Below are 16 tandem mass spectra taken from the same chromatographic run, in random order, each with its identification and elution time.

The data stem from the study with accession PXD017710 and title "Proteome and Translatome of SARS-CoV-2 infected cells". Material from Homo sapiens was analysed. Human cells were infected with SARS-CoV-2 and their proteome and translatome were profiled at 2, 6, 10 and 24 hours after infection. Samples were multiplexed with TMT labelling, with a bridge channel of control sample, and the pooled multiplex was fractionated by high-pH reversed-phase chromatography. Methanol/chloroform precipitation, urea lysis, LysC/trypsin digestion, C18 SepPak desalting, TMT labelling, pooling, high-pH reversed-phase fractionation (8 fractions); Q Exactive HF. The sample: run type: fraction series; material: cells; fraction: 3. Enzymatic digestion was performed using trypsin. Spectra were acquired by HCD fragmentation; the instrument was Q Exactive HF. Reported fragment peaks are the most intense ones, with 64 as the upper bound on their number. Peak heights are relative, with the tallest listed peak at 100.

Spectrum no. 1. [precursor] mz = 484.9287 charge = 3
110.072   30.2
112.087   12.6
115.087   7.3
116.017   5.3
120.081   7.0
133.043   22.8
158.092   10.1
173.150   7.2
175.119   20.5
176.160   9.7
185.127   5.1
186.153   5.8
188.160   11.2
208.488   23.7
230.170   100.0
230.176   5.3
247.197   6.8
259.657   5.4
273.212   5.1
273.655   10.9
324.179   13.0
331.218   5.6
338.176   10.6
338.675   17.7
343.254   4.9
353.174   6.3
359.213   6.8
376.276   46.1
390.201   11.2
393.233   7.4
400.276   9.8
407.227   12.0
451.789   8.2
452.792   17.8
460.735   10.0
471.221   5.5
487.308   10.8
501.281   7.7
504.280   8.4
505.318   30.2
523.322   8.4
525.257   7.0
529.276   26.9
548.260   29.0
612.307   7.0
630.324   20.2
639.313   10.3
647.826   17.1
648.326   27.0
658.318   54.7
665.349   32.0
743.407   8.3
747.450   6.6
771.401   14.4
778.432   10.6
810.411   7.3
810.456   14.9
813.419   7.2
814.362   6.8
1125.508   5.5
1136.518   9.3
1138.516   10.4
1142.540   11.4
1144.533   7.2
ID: (+229.16)-C(+57.02)RELC(+57.02)EK(+229.16)
P(correct): 99%
Matched peaks: y1 (376.276), y2 (505.318), y3 (665.349), y4 (778.432), b1 (390.201), b2++ (273.655), b3++ (338.176), y2-H2O (487.308), y3-NH3 (648.326), b2-NH3 (529.276), b3-NH3 (658.318), b4-NH3 (771.401), R-NH3 immonium (112.087), C(cam) immonium (133.043), tag ion (230.170)
RT (min): 16.8

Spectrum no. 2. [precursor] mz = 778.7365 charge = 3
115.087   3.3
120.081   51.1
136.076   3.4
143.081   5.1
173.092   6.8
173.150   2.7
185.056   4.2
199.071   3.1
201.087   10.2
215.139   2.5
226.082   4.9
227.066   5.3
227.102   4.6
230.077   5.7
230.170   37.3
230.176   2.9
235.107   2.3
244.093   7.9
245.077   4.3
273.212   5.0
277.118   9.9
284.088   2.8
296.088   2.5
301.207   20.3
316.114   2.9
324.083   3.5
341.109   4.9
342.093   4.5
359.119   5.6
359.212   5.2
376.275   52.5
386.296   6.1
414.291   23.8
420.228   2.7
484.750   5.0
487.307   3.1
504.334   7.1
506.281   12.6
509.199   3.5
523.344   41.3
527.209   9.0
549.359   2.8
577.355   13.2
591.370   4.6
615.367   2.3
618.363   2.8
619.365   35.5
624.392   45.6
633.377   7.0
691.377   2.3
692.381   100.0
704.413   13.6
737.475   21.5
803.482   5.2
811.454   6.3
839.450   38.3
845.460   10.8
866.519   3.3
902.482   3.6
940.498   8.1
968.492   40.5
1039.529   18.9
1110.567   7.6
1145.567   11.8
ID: (+229.16)-AIYDFEAAEDNELTFK(+229.16)
P(correct): 99%
Matched peaks: y1 (376.275), y2 (523.344), y3 (624.392), y4 (737.475), y5 (866.519), b1 (301.207), b2 (414.291), b3 (577.355), b4 (692.381), b5 (839.450), b6 (968.492), b7 (1039.529), b8 (1110.567), a1 (273.212), a2 (386.296), a3 (549.359), a5 (811.454), a6 (940.498), internal AA-CO (115.087), internal AA (143.081), internal EA-CO (173.092), internal EA (201.087), internal LT (215.139), internal NE-H2O (226.082), internal ED-H2O (227.066), internal DN (230.077), internal NE (244.093), internal ED (245.077), internal FE (277.118), internal AED (316.114), internal EDN-H2O (341.109), internal EDN (359.119), F immonium (120.081), Y immonium (136.076), tag ion (230.170)
Probable co-eluting peptide: (+229.16)-EFLPEGQDIGAFVAEQK(+229.16), 3+, precursor 779.42. Ions: y2 (504.334), b2 (506.281), b3 (619.365), y3 (633.377), y4 (704.413), y5 (803.482), b5 (845.460), b6 (902.482), b8 (1145.567)
RT (min): 120.4

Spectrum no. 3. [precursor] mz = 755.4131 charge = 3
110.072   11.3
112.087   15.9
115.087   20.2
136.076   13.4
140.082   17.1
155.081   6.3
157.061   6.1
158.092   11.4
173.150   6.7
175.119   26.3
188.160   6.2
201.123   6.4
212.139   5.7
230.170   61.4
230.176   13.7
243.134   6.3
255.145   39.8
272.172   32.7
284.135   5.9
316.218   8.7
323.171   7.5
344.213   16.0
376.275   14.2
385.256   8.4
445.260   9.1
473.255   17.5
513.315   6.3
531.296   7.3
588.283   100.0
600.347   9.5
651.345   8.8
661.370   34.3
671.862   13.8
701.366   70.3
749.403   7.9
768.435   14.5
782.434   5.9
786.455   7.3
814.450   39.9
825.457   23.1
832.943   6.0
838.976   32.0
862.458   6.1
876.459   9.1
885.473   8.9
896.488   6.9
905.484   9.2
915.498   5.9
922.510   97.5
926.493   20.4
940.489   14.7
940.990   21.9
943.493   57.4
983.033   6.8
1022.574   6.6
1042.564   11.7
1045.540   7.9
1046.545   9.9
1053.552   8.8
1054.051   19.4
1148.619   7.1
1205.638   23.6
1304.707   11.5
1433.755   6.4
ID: (+229.16)-NEDLLEVGSRPGPASQLPR
P(correct): 99%
Matched peaks: y1 (175.119), y2 (272.172), y3 (385.256), y4 (513.315), y5 (600.347), y7 (768.435), y8 (825.457), y9 (922.510), y13++ (661.370), y15++ (782.434), y16++ (838.976), y17++ (896.488), b1 (344.213), b2 (473.255), b3 (588.283), b4 (701.366), b5 (814.450), b6 (943.493), b7 (1042.564), b10++ (671.862), b14++ (832.943), b15++ (876.459), b16++ (940.489), y1-NH3 (158.092), y2-NH3 (255.145), y9-NH3 (905.484), y10-NH3++ (531.296), y11-NH3 (1148.619), y12-NH3 (1205.638), y13-NH3 (1304.707), y14-NH3 (1433.755), a1 (316.218), a2 (445.260), a5 (786.455), a6 (915.498), parent-H2O+++ (749.403), internal PG (155.081), internal LE (243.134), internal PGPA (323.171), R-NH3 immonium (112.087), tag ion (230.170), b16++ isotope (940.990)
RT (min): 69.7

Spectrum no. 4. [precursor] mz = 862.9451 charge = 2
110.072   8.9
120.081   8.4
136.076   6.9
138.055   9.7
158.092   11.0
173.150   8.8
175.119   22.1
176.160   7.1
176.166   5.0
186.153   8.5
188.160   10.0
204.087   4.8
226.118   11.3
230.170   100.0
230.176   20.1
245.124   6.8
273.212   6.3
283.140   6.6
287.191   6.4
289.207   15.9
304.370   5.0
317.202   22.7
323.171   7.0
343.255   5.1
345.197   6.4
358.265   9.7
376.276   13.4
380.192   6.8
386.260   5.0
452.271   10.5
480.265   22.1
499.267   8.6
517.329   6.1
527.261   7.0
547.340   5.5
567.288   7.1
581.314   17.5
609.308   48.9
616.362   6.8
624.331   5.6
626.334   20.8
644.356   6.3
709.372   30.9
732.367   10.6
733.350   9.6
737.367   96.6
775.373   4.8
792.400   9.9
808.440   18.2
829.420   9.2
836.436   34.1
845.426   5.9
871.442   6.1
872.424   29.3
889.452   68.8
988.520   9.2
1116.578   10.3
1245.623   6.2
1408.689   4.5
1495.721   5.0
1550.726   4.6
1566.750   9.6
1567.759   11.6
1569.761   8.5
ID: (+229.16)-SYEQVPPQGFTSR
P(correct): 99%
Matched peaks: y1 (175.119), y5 (567.288), y7 (792.400), y8 (889.452), y9 (988.520), y10 (1116.578), y11 (1245.623), y12 (1408.689), b1 (317.202), b2 (480.265), b3 (609.308), b4 (737.367), b5 (836.436), y1-NH3 (158.092), y2-NH3 (245.124), y7-NH3 (775.373), y8-H2O (871.442), y8-NH3 (872.424), a1 (289.207), a2 (452.271), a3 (581.314), a4 (709.372), a5 (808.440), internal PQ (226.118), internal PQG (283.140), internal PPQ (323.171), internal PPQG (380.192), internal PPQGF (527.261), F immonium (120.081), Y immonium (136.076), tag ion (230.170)
RT (min): 50.7

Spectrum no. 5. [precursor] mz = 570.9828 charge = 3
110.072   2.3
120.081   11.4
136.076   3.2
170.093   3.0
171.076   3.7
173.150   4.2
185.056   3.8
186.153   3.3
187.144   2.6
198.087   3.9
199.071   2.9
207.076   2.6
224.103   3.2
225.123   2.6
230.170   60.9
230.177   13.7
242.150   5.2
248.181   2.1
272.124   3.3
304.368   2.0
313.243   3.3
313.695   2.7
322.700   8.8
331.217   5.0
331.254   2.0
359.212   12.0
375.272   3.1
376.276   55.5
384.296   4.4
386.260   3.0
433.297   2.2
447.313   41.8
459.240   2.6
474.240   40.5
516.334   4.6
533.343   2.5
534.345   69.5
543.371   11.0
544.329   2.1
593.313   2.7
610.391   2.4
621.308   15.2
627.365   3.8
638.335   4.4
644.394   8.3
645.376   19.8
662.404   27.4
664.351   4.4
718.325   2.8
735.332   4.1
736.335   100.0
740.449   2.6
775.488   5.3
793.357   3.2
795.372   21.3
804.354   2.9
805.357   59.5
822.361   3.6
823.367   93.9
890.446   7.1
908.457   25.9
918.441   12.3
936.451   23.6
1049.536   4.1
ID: (+229.16)-EDFDSLLQSAK(+229.16)
P(correct): 99%
Matched peaks: y1 (376.276), y2 (447.313), y3 (534.345), y4 (662.404), y5 (775.488), b1 (359.212), b2 (474.240), b3 (621.308), b4 (736.335), b5 (823.367), b6 (936.451), b7 (1049.536), y3-H2O (516.334), y4-H2O (644.394), y4-NH3 (645.376), y4-H2O++ (322.700), b4-H2O (718.325), b5-H2O (805.357), b6-H2O (918.441), a1 (331.217), a3 (593.313), a5 (795.372), a6 (908.457), internal LQ (242.150), F immonium (120.081), tag ion (230.170)
RT (min): 99.8

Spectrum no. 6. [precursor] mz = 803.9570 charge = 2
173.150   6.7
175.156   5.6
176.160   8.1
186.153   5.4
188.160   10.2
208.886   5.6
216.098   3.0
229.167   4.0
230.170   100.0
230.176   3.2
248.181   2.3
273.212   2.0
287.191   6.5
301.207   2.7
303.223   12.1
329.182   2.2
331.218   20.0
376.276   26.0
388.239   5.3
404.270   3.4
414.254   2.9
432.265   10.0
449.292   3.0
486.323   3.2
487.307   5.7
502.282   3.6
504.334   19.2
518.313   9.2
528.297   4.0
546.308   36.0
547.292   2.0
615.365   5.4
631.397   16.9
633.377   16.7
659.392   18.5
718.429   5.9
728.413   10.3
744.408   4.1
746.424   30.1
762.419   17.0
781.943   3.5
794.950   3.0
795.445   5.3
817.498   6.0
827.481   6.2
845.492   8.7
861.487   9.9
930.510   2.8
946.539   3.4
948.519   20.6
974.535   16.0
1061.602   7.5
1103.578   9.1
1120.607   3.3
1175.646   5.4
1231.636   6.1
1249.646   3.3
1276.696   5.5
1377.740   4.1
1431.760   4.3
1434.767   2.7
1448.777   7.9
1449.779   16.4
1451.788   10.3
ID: (+229.16)-TTNLSVEEQK(+229.16)
P(correct): 99%
Matched peaks: y1 (376.276), y2 (504.334), y3 (633.377), y4 (762.419), y5 (861.487), y6 (948.519), y7 (1061.602), y8 (1175.646), y9 (1276.696), b1 (331.218), b2 (432.265), b3 (546.308), b4 (659.392), b5 (746.424), b6 (845.492), b7 (974.535), b8 (1103.578), b9 (1231.636), y2-H2O (486.323), y2-NH3 (487.307), y3-H2O (615.365), y4-H2O (744.408), y6-H2O (930.510), b2-H2O (414.254), b3-H2O (528.297), b5-H2O (728.413), b6-H2O (827.481), a1 (303.223), a2 (404.270), a3 (518.313), a4 (631.397), a5 (718.429), a6 (817.498), a7 (946.539), parent-H2O++ (794.950), parent-NH3++ (795.445), internal TN (216.098), internal TNL (329.182), tag ion (230.170)
RT (min): 40.4

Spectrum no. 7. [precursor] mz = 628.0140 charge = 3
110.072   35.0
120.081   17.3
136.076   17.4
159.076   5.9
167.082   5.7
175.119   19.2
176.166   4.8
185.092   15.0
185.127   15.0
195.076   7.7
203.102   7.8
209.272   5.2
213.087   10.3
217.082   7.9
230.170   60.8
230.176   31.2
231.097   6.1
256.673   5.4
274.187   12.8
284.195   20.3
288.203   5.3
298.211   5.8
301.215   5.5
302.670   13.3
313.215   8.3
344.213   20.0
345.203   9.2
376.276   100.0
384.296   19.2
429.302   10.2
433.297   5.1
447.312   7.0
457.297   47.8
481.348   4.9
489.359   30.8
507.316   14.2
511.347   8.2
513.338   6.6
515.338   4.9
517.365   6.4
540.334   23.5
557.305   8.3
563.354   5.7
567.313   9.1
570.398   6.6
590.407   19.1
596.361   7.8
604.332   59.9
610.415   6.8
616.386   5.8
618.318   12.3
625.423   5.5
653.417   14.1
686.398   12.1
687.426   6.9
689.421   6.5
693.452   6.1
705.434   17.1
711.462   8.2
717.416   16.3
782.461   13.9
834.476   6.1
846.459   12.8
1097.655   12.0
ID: (+229.16)-NLM(+15.99)IETTEDTIK(+229.16)
P(correct): 99%
Matched peaks: y1 (376.276), y2 (489.359), y3 (590.407), y4 (705.434), y5 (834.476), b1 (344.213), b2 (457.297), b3 (604.332), b4 (717.416), b5 (846.459), y4-H2O (687.426), b3-CH4SO (540.334), b4-CH4SO (653.417), b5-CH4SO (782.461), a2 (429.302), a4 (689.421), tag ion (230.170)
RT (min): 72.9

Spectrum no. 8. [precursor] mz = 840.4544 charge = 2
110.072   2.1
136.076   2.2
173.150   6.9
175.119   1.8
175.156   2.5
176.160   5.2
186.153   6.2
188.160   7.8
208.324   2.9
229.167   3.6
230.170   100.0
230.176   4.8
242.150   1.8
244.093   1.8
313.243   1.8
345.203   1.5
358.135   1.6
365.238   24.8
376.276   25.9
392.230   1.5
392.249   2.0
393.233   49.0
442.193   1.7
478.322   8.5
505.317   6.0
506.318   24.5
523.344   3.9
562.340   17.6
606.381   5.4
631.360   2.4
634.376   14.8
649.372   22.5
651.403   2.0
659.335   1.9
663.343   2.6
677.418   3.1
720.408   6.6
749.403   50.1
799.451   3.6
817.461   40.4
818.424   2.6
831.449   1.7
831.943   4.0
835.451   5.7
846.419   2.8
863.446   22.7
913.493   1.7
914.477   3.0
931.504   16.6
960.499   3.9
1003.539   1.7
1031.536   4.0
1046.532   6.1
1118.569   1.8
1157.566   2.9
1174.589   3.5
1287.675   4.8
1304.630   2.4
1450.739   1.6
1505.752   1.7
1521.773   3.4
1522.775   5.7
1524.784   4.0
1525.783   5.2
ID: (+229.16)-YLQDNPASGEK(+229.16)
P(correct): 99%
Matched peaks: y1 (376.276), y2 (505.317), y3 (562.340), y4 (649.372), y5 (720.408), y6 (817.461), y7 (931.504), y8 (1046.532), y9 (1174.589), y10 (1287.675), b1 (393.233), b2 (506.318), b3 (634.376), b4 (749.403), b5 (863.446), b6 (960.499), b7 (1031.536), b8 (1118.569), b10 (1304.630), y4-H2O (631.360), y6-H2O (799.451), y7-H2O (913.493), y7-NH3 (914.477), b5-NH3 (846.419), a1 (365.238), a2 (478.322), a3 (606.381), a5 (835.451), a7 (1003.539), parent-H2O++ (831.449), parent-NH3++ (831.943), internal LQ (242.150), internal QD (244.093), internal QDN (358.135), internal PASGE (442.193), Y immonium (136.076), tag ion (230.170)
RT (min): 44.5

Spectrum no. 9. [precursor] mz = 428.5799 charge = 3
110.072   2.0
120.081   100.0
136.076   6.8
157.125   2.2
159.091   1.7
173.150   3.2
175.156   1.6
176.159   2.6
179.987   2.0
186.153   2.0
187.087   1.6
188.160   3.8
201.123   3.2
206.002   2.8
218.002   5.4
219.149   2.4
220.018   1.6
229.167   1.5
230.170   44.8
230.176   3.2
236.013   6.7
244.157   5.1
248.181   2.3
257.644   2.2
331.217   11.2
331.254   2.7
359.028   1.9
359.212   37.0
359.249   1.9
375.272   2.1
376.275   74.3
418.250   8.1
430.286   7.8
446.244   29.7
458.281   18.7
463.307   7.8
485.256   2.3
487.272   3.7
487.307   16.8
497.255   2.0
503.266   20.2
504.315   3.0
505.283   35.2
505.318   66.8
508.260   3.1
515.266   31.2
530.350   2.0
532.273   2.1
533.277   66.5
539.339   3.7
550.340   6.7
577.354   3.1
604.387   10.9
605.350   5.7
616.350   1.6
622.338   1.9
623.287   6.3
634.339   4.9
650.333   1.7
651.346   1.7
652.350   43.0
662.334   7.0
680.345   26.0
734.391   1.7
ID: (+229.16)-ESSFVEK(+229.16)
P(correct): 98%
Matched peaks: y1 (376.275), y2 (505.318), y3 (604.387), b1 (359.212), b2 (446.244), b3 (533.277), b4 (680.345), y1-NH3 (359.249), y2-H2O (487.307), y2-H2O++ (244.157), b3-H2O (515.266), b4-H2O (662.334), a1 (331.217), a2 (418.250), a3 (505.283), a4 (652.350), F immonium (120.081), tag ion (230.170)
RT (min): 41.1

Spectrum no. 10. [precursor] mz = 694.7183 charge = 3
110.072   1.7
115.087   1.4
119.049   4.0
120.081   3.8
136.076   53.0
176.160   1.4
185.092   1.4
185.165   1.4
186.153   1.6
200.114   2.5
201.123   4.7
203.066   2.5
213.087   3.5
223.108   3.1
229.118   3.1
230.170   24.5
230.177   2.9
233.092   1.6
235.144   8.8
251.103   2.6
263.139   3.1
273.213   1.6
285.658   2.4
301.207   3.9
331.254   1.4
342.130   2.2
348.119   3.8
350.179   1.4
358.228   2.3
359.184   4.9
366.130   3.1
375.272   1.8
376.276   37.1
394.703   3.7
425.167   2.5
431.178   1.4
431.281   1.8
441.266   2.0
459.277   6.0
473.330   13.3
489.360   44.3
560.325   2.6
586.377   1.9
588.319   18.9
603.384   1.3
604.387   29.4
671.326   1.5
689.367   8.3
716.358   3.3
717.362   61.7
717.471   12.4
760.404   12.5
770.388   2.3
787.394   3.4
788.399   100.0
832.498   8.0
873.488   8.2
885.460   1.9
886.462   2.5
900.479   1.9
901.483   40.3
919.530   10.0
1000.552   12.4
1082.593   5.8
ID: (+229.16)-AGTEEAIVYSDIDLK(+229.16)
P(correct): 99%
Matched peaks: y1 (376.276), y2 (489.360), y3 (604.387), y4 (717.471), y5 (832.498), y6 (919.530), y7 (1082.593), b1 (301.207), b2 (358.228), b3 (459.277), b4 (588.319), b5 (717.362), b6 (788.399), b7 (901.483), b8 (1000.552), y3-H2O (586.377), b3-H2O (441.266), b6-H2O (770.388), a1 (273.213), a3 (431.281), a4 (560.325), a5 (689.367), a6 (760.404), a7 (873.488), internal DI-CO (201.123), internal SD (203.066), internal YS-CO (223.108), internal DI (229.118), internal YS-H2O (233.092), internal VY-CO (235.144), internal YS (251.103), internal VY (263.139), internal YSD-H2O (348.119), internal YSD (366.130), internal TEEA (431.178), Y immonium (136.076), tag ion (230.170)
RT (min): 98.9

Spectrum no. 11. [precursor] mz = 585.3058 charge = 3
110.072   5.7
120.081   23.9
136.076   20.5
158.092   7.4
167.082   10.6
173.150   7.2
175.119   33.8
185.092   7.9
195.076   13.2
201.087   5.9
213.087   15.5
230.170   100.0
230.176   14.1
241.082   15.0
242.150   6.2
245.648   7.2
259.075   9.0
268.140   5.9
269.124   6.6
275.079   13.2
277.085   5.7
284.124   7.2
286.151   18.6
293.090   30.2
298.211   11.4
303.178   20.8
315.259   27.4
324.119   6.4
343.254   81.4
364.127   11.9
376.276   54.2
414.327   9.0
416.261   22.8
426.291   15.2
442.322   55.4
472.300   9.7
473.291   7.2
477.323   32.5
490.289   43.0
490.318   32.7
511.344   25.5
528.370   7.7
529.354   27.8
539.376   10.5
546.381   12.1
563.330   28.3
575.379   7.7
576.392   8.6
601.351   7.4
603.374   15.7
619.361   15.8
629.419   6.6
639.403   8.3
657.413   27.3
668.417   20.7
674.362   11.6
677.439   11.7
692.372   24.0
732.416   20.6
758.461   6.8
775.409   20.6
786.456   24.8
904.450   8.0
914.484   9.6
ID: (+229.16)-LVSQEEM(+15.99)EFIQR
P(correct): 99%
Matched peaks: y1 (175.119), y2 (303.178), y3 (416.261), y4 (563.330), y5 (692.372), b1 (343.254), b2 (442.322), b3 (529.354), b4 (657.413), b5 (786.456), y1-NH3 (158.092), y2-NH3 (286.151), y5-H2O (674.362), y6-CH4SO (775.409), y7-CH4SO (904.450), b3-H2O (511.344), b4-H2O (639.403), a1 (315.259), a2 (414.327), a4 (629.419), a5 (758.461), F immonium (120.081), tag ion (230.170)
RT (min): 72.9

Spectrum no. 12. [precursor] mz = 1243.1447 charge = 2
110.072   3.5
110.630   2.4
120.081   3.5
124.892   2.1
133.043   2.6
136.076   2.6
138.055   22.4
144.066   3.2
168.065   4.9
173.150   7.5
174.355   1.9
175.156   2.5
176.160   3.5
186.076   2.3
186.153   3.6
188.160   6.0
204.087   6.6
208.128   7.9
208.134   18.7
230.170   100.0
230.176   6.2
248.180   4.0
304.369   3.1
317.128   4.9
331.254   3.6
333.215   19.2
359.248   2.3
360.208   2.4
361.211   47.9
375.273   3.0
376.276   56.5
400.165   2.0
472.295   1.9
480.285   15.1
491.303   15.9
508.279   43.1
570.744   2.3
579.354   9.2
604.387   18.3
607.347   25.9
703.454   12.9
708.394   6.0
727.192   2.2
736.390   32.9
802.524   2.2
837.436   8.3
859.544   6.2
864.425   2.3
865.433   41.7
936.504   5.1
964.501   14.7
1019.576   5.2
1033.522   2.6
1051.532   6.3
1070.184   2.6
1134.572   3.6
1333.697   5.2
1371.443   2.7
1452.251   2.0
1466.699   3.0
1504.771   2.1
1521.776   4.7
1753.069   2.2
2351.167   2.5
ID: (+229.16)-MFVEEVSTGQEC(+57.02)GVVLDK(+229.16)
P(correct): 99%
Matched peaks: y1 (376.276), y2 (491.303), y3 (604.387), y4 (703.454), y5 (802.524), y6 (859.544), y7 (1019.576), y10 (1333.697), y12 (1521.776), b1 (361.211), b2 (508.279), b3 (607.347), b4 (736.390), b5 (865.433), b6 (964.501), b7 (1051.532), b11 (1466.699), y1-NH3 (359.248), b7-H2O (1033.522), b8-H2O (1134.572), a1 (333.215), a2 (480.285), a3 (579.354), a4 (708.394), a5 (837.436), a6 (936.504), internal C(+57.02)GV (317.128), F immonium (120.081), C(cam) immonium (133.043), tag ion (230.170)
RT (min): 107.6

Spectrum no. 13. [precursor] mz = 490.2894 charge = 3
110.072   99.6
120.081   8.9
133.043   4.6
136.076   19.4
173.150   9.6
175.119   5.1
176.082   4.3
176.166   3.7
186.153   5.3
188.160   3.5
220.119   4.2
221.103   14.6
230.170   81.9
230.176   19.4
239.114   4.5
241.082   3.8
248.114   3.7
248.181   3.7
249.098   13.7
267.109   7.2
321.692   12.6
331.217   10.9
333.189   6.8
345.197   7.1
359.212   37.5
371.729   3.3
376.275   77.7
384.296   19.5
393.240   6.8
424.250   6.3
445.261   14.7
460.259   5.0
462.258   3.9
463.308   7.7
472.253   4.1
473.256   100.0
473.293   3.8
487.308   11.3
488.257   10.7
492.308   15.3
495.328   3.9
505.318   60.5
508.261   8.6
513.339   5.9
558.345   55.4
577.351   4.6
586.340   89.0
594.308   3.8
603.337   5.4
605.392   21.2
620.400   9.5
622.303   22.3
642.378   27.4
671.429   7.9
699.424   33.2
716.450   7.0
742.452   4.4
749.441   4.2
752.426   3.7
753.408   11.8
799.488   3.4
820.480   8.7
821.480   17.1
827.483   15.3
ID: (+229.16)-ENLLQHEK(+229.16)
P(correct): 99%
Matched peaks: y1 (376.275), y2 (505.318), y3 (642.378), y3++ (321.692), b1 (359.212), b2 (473.256), b3 (586.340), b4 (699.424), b5 (827.483), y2-H2O (487.308), y4-H2O (752.426), y4-NH3 (753.408), a1 (331.217), a2 (445.261), a3 (558.345), a4 (671.429), a5 (799.488), internal HE-CO (239.114), internal HE-H2O (249.098), internal HE (267.109), H immonium (110.072), tag ion (230.170)
RT (min): 33.1

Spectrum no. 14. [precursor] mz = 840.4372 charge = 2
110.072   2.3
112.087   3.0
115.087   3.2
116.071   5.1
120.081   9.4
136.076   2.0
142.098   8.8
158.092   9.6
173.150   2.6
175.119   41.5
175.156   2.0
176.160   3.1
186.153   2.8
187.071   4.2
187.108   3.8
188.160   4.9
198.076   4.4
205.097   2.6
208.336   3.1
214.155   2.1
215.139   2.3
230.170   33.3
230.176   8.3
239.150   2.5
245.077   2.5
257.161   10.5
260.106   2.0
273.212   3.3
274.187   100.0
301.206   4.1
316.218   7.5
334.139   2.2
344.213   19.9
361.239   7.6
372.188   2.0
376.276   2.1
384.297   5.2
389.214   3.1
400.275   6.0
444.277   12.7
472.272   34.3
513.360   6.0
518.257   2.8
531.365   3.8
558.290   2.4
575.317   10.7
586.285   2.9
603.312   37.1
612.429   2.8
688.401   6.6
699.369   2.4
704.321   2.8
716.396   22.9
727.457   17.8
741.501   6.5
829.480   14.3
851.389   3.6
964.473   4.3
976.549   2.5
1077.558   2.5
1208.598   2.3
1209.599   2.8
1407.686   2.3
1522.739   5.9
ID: (+229.16)-NQMILFGEEDVR
P(correct): 99%
Matched peaks: y1 (175.119), y2 (274.187), y3 (389.214), y4 (518.257), y6 (704.321), y7 (851.389), y8 (964.473), y9 (1077.558), y10 (1208.598), b1 (344.213), b2 (472.272), b3 (603.312), b4 (716.396), b5 (829.480), b6 (976.549), y1-NH3 (158.092), y2-NH3 (257.161), y3-NH3 (372.188), b3-NH3 (586.285), b4-NH3 (699.369), a1 (316.218), a2 (444.277), a3 (575.317), a4 (688.401), internal GE (187.071), internal FG (205.097), internal ED (245.077), internal QM (260.106), internal FGE (334.139), R-NH3 immonium (112.087), F immonium (120.081), tag ion (230.170), y10 isotope (1209.599)
RT (min): 86.2

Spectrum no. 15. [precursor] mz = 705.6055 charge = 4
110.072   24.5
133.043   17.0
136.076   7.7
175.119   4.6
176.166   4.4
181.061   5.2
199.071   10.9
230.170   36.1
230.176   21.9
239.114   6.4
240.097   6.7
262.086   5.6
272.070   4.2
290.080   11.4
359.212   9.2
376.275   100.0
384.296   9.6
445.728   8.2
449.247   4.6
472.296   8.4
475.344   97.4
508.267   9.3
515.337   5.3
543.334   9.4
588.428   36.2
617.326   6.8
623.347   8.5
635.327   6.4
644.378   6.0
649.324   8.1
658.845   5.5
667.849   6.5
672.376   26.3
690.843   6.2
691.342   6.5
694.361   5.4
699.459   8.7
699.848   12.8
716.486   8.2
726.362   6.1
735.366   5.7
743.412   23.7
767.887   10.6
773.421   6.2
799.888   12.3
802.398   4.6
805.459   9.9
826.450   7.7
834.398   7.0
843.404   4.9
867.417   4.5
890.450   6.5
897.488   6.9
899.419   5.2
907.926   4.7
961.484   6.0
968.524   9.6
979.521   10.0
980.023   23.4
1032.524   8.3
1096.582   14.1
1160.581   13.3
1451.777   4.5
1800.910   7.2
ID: (+229.16)-ELAEAM(+15.99)AAQHTAESEC(+57.02)EQLVK(+229.16)
P(correct): 99%
Matched peaks: y1 (376.275), y2 (475.344), y3 (588.428), y4 (716.486), b1 (359.212), b2 (472.296), b3 (543.334), b4 (672.376), b5 (743.412), b6 (890.450), b7 (961.484), b8 (1032.524), b9 (1160.581), b10++ (649.324), b11++ (699.848), b12++ (735.366), b13++ (799.888), b14++ (843.404), b15++ (907.926), y4-NH3 (699.459), b6-CH4SO (826.450), b7-CH4SO (897.488), b8-CH4SO (968.524), b9-CH4SO (1096.582), b11-H2O++ (690.843), b12-H2O++ (726.362), b14-H2O++ (834.398), b15-NH3++ (899.419), a3 (515.337), a4 (644.378), internal HT (239.114), internal EC(+57.02)-CO (262.086), internal EC(+57.02)-H2O (272.070), internal EC(+57.02) (290.080), H immonium (110.072), C(cam) immonium (133.043), tag ion (230.170), b11-H2O++ isotope (691.342)
RT (min): 74.8

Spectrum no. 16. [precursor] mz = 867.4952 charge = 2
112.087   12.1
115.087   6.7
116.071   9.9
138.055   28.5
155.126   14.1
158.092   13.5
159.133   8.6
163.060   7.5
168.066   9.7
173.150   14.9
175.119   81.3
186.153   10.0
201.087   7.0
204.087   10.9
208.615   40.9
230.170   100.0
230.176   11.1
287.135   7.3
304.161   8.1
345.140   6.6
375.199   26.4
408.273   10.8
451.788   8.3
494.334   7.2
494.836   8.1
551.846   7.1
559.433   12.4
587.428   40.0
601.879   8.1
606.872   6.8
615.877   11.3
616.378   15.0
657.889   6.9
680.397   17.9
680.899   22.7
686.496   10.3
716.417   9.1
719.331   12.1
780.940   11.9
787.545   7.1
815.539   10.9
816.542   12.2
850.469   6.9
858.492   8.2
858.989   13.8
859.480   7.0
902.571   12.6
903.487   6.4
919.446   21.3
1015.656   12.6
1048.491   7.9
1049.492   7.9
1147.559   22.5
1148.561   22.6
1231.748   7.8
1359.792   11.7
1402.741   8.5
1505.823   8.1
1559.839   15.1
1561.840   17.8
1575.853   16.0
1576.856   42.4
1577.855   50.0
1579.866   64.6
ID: (+229.16)-K(+229.16)VESLSQEAER
P(correct): 99%
Matched peaks: y1 (175.119), y2 (304.161), y3 (375.199), y6 (719.331), y8 (919.446), y9 (1048.491), y10 (1147.559), b1 (587.428), b2 (686.496), b3 (815.539), b4 (902.571), b5 (1015.656), b6++ (551.846), b7++ (615.877), b8 (1359.792), b8++ (680.397), y1-NH3 (158.092), y2-NH3 (287.135), b7-H2O++ (606.872), a1 (559.433), a3 (787.545), parent-H2O++ (858.492), internal SQE (345.140), R-NH3 immonium (112.087), tag ion (230.170), b7++ isotope (616.378), b8++ isotope (680.899), parent-H2O++ isotope (858.989), y9 isotope (1049.492), y10 isotope (1148.561)
RT (min): 29.3